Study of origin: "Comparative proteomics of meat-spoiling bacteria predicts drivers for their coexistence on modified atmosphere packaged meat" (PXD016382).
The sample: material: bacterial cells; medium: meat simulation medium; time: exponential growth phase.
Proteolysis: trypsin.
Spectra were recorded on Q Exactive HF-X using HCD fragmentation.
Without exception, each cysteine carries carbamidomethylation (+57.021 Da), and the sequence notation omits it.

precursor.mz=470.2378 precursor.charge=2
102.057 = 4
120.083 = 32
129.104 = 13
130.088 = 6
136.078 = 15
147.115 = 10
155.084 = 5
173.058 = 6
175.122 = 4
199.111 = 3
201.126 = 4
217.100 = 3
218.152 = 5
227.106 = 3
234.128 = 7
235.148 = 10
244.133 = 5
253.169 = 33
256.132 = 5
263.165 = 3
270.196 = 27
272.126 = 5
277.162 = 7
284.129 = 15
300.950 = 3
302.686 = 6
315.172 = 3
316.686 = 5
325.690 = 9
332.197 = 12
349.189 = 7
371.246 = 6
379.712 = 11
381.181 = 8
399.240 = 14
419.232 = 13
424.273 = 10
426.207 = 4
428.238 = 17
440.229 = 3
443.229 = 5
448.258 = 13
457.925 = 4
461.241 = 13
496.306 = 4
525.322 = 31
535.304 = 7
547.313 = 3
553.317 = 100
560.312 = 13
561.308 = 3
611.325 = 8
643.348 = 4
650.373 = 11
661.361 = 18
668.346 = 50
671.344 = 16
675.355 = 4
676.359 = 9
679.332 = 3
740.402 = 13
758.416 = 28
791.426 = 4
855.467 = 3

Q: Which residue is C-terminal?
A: Arginine (R)

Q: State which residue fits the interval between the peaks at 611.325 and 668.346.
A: The observed gap, 57.021, agrees with the residue mass of glycine (G), 57.021.

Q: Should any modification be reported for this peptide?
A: None.

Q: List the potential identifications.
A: {"DGVGYVSSR": "99%"}

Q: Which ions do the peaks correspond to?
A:
Imm-Y 136.078
b(2) 173.058
y(1) 175.122
a(3) 244.133
b(3) 272.126
y(3) 349.189
y(4) 448.258
y(5) 611.325
y(6) 668.346
Further peaks fit a co-eluting peptide: LRPGEPPTVENAK (3+, m/z 469.93): y(1) 147.115, y(2) 218.152, b(2) 270.196, y(3) 332.197, b(4) 424.273, y(4) 461.241, b(5) 553.317, y(5) 560.312, b(6) 650.373, y(6) 661.361, y(7) 758.416, y(8) 855.467